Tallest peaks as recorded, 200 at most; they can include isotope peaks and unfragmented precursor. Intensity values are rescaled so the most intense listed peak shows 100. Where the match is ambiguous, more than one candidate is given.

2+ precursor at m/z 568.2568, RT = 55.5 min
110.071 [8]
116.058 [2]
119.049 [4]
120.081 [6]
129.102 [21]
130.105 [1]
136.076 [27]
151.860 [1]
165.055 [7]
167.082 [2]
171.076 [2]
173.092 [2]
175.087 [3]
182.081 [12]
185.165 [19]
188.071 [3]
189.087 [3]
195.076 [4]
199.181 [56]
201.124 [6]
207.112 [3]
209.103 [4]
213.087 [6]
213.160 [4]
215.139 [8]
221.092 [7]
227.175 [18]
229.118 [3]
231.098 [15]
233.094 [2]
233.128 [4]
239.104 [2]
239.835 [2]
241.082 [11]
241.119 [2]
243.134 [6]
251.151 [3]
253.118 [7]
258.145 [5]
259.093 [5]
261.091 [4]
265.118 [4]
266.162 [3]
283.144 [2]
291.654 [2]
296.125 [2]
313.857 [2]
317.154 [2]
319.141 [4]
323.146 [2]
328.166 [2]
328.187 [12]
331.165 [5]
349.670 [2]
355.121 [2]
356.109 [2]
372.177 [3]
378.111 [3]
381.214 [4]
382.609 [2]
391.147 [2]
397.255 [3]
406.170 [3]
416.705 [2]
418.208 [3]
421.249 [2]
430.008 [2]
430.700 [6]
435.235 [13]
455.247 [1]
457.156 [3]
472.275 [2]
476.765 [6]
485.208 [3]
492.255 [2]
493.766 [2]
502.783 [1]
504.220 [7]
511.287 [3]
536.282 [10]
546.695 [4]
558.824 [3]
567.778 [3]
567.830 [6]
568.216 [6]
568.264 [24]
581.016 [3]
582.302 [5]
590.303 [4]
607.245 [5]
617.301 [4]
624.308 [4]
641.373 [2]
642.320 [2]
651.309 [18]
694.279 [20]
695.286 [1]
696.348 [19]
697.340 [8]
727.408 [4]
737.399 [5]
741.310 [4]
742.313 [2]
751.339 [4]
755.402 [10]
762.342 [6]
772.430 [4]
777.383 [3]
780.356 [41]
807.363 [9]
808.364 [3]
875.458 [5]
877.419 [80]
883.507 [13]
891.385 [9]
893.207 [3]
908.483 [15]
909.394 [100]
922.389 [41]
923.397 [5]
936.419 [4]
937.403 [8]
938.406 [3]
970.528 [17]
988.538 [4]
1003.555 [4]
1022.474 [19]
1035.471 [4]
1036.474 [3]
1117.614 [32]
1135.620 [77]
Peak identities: 110.071 Imm-H, 136.076 Imm-Y, 182.081 y1, 231.098 a2, 241.082 b2-H2O, 259.093 b2, 296.125 y2, 323.146 internal HAN, 430.700 y7-NH3^2, 504.220 y4, 582.302 internal PYIHA, 617.301 y5, 696.348 internal PYIHAN, 751.339 b6-H2O, 877.419 y7, 936.419 b8-H2O, 937.403 b8-NH3, 938.406 b8-NH3 isotope
Candidates, best first: {"EEPYIHANY": "99%"}
PTMs: none | Molecular formula: C52H70N12O17 | Precursor mass error: +0.8 ppm | Intensity explained: 20% | Backbone bonds with an ion: 5 of 8 | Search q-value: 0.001 | Source protein: DNA topoisomerase 2-binding protein 1 (TOPBP1, Q92547) | Precursor neutral mass: 1134.499 Da | Order not fixed by the main ion series: P3-Y4, H6-A7
Another precursor seems to contribute: LLEEDTPRY/2 at m/z 568.29, with 227.175 b2, 435.235 y3, 536.282 y4, 651.309 y5, 780.356 y6, 909.394 y7, 1022.474 y8

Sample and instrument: The sample was obtained from Homo sapiens. Peptides analyzed as is, no protease digest. The instrument was Orbitrap Ascend.